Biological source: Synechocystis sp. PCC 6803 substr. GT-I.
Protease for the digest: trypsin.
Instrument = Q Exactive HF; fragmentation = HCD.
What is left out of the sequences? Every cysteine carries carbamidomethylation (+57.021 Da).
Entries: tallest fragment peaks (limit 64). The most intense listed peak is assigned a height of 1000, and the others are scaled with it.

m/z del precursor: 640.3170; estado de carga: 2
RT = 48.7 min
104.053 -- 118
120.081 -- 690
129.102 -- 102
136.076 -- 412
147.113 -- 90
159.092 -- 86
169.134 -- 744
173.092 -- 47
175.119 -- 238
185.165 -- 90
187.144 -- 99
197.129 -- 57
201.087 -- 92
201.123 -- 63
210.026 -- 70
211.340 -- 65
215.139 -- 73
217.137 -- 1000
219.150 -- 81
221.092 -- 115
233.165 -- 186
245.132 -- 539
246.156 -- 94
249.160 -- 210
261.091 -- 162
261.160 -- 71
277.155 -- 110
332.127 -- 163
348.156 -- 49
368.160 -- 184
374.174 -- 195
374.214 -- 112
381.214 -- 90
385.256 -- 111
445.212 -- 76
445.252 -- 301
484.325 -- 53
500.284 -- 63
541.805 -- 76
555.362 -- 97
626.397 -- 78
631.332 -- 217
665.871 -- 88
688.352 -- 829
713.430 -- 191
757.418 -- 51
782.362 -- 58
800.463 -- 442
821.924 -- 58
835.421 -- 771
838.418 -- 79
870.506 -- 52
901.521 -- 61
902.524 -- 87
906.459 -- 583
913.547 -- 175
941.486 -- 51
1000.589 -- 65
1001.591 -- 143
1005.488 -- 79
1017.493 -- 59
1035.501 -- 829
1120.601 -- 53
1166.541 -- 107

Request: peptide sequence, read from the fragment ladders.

Precursor: m/z 640.3170; charge: 2+; neutral mass: 1278.619 Da.

Stepping through the y ions from the C-terminus, beginning from water plus a proton (19.018):
y1 175.119: +156.101 = R
y2 246.156: +71.037 = A
y3 374.214: +128.058 = Q
y4 445.252: +71.038 = A
y5 631.332: +186.080 = W
y6 688.352: +57.020 = G
y7 835.421: +147.069 = F
y8 906.459: +71.038 = A
y9 1035.501: +129.042 = E
y10 1166.541: +131.040 = M
Remaining mass between the last y ion and MH+: 113.09 = L/I

The b ions, taken from the N-terminus, build up from a proton (1.007):
b2 245.132: +244.125 = a gap that could be F + P, or L/I + M
b3 374.174: +129.042 = E
b4 445.212: +71.038 = A

We match the spectrum to LMEAFGWAQAR, calculated mass 1278.618 Da. Note that the steps do not separate L from I.

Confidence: 99%
Labelled peaks: 175.12 = y1, 246.16 = y2, 374.21 = y3, 445.25 = y4, 631.33 = y5, 688.35 = y6, 835.42 = y7, 906.46 = y8, 1035.50 = y9, 1166.54 = y10, 245.13 = b2, 374.17 = b3, 445.21 = b4, 1017.49 = y9-H2O, 217.14 = a2, 173.09 = int EA-CO, 201.09 = int EA, 261.09 = int ME, 332.13 = int MEA, 348.16 = int EAF, 104.05 = Imm-M, 120.08 = Imm-F, 159.09 = Imm-W